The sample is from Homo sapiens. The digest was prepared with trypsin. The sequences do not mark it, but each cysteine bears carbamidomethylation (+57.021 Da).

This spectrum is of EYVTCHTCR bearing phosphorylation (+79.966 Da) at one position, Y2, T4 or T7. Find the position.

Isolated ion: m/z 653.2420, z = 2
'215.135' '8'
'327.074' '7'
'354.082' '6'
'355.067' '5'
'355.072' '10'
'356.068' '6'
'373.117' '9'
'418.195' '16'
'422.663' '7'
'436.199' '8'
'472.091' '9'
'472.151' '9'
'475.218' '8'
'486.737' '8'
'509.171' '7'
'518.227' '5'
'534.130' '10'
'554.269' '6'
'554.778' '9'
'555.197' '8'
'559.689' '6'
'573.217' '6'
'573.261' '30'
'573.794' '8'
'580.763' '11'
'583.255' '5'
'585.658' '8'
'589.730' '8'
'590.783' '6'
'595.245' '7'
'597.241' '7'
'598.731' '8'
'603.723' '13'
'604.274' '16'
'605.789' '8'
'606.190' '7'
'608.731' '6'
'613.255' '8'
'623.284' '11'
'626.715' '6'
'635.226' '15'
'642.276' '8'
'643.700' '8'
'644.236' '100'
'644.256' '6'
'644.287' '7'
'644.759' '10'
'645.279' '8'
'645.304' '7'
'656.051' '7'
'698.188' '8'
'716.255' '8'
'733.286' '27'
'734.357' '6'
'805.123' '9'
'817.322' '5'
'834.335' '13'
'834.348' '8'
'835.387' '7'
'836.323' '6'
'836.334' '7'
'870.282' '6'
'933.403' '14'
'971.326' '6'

The modification is placed on Y2, which gives EY[Phospho]VTCHTCR. The signal assigned to b3 at 472.151, y6 at 834.335 and y7 at 933.403 is compatible with Y2 and not with T4. With the modification on Y2 there is a fit to y4 at 573.261, y5 at 733.286 and y7 at 933.403; with it on T7 there is not.

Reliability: very strong
Annotation: precursor-H2O++ = 644.236, y4 = 573.261, y5 = 733.286, y3-H2O = 418.195, y7 = 933.403, y6 = 834.335, b3 = 472.151, y5-NH3 = 716.255, y3 = 436.199, b6 = 870.282, b7 = 971.326, b2-H2O = 355.067, y6-NH3 = 817.322